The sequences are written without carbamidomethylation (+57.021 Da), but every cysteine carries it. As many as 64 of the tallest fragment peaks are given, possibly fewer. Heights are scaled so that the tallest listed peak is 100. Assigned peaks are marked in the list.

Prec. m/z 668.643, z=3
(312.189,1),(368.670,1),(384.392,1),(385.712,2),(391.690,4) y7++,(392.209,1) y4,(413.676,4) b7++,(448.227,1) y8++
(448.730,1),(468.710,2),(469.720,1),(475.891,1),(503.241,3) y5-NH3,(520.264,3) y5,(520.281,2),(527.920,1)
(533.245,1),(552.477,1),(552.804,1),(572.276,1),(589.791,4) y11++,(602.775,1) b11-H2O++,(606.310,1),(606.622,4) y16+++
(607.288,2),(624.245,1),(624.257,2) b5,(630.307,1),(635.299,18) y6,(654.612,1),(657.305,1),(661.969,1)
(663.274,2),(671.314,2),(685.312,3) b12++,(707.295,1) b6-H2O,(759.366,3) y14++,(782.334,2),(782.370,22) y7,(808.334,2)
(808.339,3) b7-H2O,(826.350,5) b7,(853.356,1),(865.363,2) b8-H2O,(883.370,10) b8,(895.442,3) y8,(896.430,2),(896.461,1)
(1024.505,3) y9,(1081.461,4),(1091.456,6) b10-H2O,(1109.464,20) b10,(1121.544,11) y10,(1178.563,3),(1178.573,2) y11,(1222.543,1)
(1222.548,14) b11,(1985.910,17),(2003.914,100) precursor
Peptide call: DAHYHTTGPEIFDQTSGK
ID confidence: 0.99
Other contenders: none close
Modifications: none
Elemental formula: C87H126N24O31
Explained intensity: 80%
Bond coverage: 11 of 17
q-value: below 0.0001
Organism: Caulobacter vibrioides
Precursor neutral mass: 2002.907 Da

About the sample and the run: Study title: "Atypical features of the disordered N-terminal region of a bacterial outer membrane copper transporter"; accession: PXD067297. The analysed material came from Caulobacter vibrioides NA1000. Recorded for this sample: strain: NA1000; medium: PYE. The digest was prepared with trypsin. Instrument of acquisition: timsTOF Pro.